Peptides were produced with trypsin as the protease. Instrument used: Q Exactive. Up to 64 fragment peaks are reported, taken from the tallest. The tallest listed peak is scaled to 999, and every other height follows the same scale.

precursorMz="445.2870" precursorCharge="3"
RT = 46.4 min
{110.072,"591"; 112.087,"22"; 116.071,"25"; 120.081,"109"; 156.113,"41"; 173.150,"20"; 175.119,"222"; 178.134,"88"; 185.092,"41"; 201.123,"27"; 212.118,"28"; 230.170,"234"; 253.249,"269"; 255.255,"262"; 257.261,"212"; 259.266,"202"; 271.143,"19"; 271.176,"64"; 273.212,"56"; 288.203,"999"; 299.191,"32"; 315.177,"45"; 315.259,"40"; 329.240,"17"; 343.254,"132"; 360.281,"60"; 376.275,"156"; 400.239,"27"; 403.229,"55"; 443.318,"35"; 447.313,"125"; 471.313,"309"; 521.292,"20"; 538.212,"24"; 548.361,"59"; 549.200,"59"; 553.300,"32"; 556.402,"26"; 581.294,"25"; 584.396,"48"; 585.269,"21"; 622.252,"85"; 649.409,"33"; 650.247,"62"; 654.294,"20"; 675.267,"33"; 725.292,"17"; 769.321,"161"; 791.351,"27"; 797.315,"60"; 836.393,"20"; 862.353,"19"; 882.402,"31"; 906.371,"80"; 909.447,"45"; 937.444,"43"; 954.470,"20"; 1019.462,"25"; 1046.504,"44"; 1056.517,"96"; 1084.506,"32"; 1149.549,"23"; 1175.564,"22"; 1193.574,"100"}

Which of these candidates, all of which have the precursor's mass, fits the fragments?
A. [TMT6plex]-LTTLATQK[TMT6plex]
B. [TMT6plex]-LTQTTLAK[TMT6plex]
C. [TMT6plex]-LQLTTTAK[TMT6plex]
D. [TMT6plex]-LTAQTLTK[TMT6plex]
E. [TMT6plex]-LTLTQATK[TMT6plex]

C fits best.

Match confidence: near certain, 99%
Identified fragments:
- 230.170: whole tag
- 315.259: a1
- 343.254: b1
- 376.275: y1
- 443.318: a2
- 447.313: y2
- 471.313: b2
- 548.361: y3
- 556.402: a3
- 584.396: b3
- 649.409: y4